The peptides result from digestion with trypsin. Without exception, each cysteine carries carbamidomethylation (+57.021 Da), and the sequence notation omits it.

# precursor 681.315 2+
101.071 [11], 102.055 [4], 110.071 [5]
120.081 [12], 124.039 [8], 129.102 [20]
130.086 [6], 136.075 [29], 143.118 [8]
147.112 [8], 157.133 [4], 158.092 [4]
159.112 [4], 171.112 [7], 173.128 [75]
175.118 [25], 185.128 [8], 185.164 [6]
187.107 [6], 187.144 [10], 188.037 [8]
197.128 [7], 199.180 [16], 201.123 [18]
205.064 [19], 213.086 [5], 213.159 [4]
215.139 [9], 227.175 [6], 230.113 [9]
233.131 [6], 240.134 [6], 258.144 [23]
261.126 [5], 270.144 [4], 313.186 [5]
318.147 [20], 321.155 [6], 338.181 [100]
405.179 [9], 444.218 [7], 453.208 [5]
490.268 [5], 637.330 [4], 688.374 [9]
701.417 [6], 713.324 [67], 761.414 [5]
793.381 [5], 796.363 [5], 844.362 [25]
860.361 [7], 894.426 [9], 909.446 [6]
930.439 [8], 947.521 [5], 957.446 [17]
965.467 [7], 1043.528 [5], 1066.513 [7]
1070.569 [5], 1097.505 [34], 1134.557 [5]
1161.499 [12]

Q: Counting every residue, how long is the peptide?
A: It contains 11 residues.

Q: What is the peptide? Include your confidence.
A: TVGM(ox)IMPYN(deam)YR (confident)

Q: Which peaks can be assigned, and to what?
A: y1 at 175.118 | y2 at 338.181 | y3 at 453.208 | y5 at 713.324 | y6 at 844.362 | y7 at 957.446 | y9 at 1161.499 | b2 at 201.123 | b3 at 258.144 | b4 at 405.179 | y1-17 at 158.092 | y2-17 at 321.155 | y9-64 at 1097.505 | b3-18 at 240.134 | a2 at 173.128 | GM(ox) internal at 205.064 | M(ox)I-28 internal at 233.131 | M(ox)I internal at 261.126 | GM(ox)I internal at 318.147 | Y immonium at 136.075